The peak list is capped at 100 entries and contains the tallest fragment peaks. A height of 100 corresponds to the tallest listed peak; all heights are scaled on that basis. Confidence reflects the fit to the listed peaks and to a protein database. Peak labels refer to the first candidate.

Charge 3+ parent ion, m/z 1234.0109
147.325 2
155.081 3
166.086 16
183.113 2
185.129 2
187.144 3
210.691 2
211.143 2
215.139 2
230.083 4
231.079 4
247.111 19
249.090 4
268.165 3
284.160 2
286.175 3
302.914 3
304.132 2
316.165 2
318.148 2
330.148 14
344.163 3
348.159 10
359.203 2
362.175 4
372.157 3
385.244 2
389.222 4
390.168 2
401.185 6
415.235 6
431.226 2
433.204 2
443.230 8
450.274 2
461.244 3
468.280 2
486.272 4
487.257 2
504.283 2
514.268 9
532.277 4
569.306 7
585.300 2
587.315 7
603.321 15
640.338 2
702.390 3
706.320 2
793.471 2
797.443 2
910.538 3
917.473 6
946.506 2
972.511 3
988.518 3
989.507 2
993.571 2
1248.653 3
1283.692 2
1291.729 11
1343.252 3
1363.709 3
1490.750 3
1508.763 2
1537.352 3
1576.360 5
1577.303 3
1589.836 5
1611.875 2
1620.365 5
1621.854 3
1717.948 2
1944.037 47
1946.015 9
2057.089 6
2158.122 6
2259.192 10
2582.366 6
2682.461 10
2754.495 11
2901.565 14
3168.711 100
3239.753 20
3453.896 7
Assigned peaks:
* 3168.711 = y29
* 1944.037 = y17
* 3239.753 = y30
* 247.111 = b2
* 603.321 = y5
* 330.148 = b3-H2O
* 2901.565 = y26
* 2754.495 = y25
* 1291.729 = y23^2
* 2259.192 = y20
* 348.159 = b3
* 514.268 = b5-H2O
* 443.230 = b4-H2O
* 3453.896 = y32
* 587.315 = PGLFAT internal
* 2057.089 = y18
* 917.473 = y8
* 415.235 = PGLF internal
* 2158.122 = y19
* 2582.366 = b24-NH3
* 1576.360 = y29-NH3^2
* 1589.836 = y14
* 1620.365 = y30^2
* 231.079 = M[Oxidation]T-H2O internal
* 362.175 = M[Oxidation]TI internal
* 532.277 = b5
* 249.090 = M[Oxidation]T internal
* 486.272 = PGLFA internal
* 702.390 = y6
* 461.244 = b4
* 1490.750 = y13
* 988.518 = y9
* 972.511 = y17^2
* 344.163 = M[Oxidation]TI-H2O internal
* 268.165 = PGL internal
* 1248.653 = y11
* 187.144 = TI-CO internal
* 286.175 = TIA internal
* 155.081 = PG internal
* 468.280 = b5-CH4SO
* 284.160 = b3-CH4SO
* 211.143 = PL internal
* 1717.948 = y15
* 504.283 = a5
* 215.139 = TI internal
* 359.203 = y3
* 1611.875 = y30-NH3^2
* 585.300 = y5-H2O
* 185.129 = IA internal
* 946.506 = b9
* 183.113 = b2-CH4SO
Peptide: VM[Oxidation]TIAPGLFATPLLTTLPEKVQNFLASQVPFPSR
Estimated confidence: confident, 99%
Molecular formula: C172H275N41O47S
Calculated monoisotopic mass: 3699.0110 Da
Explained intensity: 78%
Order not fixed by the main ion series: V1-M2, P6-L8, A10-T11, P12-L14, P18-E19, Q22-N23, F24-L25, S27-Q28, P30-F31, P32-R34

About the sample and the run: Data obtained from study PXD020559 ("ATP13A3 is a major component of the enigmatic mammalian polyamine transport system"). Sample organism: Cricetulus griseus. Recorded for this sample: strain: CHO cells; material: cells; extract: membrane fraction. Peptides were generated by digestion with trypsin. Acquisition was done on Q Exactive HF. These are deconvoluted peaks, so an ion of higher charge, the precursor included, can appear at its 1+ m/z.